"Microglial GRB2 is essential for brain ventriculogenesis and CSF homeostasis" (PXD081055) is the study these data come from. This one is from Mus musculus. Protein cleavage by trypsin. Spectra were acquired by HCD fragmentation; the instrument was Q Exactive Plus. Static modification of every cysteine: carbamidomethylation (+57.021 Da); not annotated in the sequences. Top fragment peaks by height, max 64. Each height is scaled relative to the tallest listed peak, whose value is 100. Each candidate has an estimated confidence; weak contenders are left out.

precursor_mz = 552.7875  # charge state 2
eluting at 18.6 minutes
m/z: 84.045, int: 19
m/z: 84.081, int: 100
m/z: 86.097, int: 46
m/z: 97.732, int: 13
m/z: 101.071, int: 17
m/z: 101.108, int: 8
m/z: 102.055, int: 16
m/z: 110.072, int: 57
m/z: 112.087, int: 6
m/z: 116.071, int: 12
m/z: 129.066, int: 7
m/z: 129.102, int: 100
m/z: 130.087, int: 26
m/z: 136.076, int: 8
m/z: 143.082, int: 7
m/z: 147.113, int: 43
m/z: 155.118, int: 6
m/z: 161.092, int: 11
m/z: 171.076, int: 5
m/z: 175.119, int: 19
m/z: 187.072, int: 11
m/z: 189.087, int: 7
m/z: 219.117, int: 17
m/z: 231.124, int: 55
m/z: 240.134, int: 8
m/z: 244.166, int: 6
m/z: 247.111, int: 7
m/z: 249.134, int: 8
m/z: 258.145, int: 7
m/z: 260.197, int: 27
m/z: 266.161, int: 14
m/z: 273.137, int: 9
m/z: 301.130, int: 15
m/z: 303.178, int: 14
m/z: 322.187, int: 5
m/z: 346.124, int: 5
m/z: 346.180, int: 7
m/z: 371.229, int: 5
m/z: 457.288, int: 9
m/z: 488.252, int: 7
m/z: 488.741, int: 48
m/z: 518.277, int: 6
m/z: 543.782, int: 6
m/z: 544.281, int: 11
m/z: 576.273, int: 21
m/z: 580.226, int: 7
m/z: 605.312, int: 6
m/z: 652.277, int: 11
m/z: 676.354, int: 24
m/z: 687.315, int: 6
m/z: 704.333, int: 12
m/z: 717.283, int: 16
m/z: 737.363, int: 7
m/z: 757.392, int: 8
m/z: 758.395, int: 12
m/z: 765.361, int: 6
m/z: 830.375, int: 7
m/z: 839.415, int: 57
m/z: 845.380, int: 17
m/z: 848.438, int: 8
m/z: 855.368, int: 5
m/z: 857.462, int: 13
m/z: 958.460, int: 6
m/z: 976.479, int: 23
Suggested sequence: KHYASEEIK (0.99)
PTMs: none | Calculated monoisotopic mass: 1103.5611 Da | Intensity explained: 61% | Protein: Spectrin beta chain, non-erythrocytic 1 (Sptbn1, Q62261) | Location: 1981-1989 | Protein's organism: Mus musculus
Annotated peaks:
84.045: imm E-H2O
84.081: imm K-NH3
86.097: imm L/I
101.108: a1
102.055: imm E
110.072: imm H
129.102: y1-H2O
130.087: y1-NH3
136.076: imm Y
147.113: y1
249.134: b2-NH3
260.197: y2
266.161: b2
346.124: int SEE
371.229: y3-H2O
488.741: y8(2+)
518.277: y4
543.782: precursor-H2O(2+)
605.312: y5
676.354: y6
839.415: y7
845.380: b7
958.460: b8
976.479: y8